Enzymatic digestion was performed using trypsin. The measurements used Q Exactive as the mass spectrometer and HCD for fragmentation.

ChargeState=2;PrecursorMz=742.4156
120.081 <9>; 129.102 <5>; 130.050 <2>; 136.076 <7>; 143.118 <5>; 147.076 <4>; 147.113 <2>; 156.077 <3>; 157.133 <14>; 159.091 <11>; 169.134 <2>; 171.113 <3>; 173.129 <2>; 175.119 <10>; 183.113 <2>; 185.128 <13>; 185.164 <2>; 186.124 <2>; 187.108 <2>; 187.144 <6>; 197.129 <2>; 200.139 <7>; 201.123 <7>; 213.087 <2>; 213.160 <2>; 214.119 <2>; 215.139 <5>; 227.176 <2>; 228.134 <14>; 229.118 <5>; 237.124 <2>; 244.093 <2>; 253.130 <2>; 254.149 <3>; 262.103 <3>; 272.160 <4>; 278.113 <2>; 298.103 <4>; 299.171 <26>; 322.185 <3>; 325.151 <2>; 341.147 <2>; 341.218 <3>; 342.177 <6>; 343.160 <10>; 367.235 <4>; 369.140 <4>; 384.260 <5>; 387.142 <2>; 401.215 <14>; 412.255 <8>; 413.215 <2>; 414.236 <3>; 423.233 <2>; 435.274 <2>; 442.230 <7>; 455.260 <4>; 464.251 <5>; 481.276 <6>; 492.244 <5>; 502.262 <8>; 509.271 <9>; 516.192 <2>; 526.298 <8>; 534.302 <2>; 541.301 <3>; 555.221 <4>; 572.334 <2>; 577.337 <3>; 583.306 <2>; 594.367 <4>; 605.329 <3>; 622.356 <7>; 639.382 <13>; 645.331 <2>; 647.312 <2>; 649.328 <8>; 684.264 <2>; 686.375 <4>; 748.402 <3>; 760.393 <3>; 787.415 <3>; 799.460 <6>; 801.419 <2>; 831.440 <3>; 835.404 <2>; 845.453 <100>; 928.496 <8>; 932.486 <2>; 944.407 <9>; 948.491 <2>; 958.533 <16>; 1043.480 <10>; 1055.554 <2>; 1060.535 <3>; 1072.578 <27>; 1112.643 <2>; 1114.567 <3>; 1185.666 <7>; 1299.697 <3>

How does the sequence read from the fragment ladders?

The precursor ion at m/z 742.4156 carries charge 2+, so its neutral mass is 1482.817 Da.

y fragments, read from the C-terminus, starting with one water and one proton (19.018):
y1 175.119: +156.101 = R
y3 401.215: +226.096 = a gap that could be E + P
y4 502.262: +101.047 = T
y5 649.328: +147.066 = F
y6 748.402: +99.074 = V
y7 845.453: +97.051 = P
y8 958.533: +113.080 = L/I
y9 1072.578: +114.045 = N
y10 1185.666: +113.088 = L/I
y11 1299.697: +114.031 = N
The whole peptide (MH+) lies 184.13 above the last y ion, matching a gap that could be A + L/I

Take a proton (1.007) as the start and read the b series from the N-terminus:
b2 185.128: +184.121 = a gap that could be A + L/I
b3 299.171: +114.043 = N
b4 412.255: +113.084 = L/I
b5 526.298: +114.043 = N
b6 639.382: +113.084 = L/I

Reading, N- to C-terminus: [184.121]NLNLPVFT[226.096]R (unresolved stretches are given as masses). L = Leu or Ile.

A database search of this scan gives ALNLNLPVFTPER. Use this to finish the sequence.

- AL: calculated 184.121, observed 184.121
- PE: calculated 226.095, observed 226.096
Whole peptide: calculated 1482.819 Da, measured 1482.817.

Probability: 99%
Interpreted peaks:
120.081: imm. F
157.133: a2
169.134: PV-CO internal
175.119: y1
185.128: b2
197.129: PV internal
200.139: LN-CO internal
228.134: LN internal
299.171: b3
341.218: LNL internal
342.177: NLN internal
384.260: a4
401.215: y3
412.255: b4
423.233: y7++
455.260: LNLN internal
502.262: y4
509.271: b5-NH3
526.298: b5
622.356: b6-NH3
639.382: b6
649.328: y5
748.402: y6
845.453: y7
958.533: y8
1055.554: y9-NH3
1072.578: y9
1185.666: y10
1299.697: y11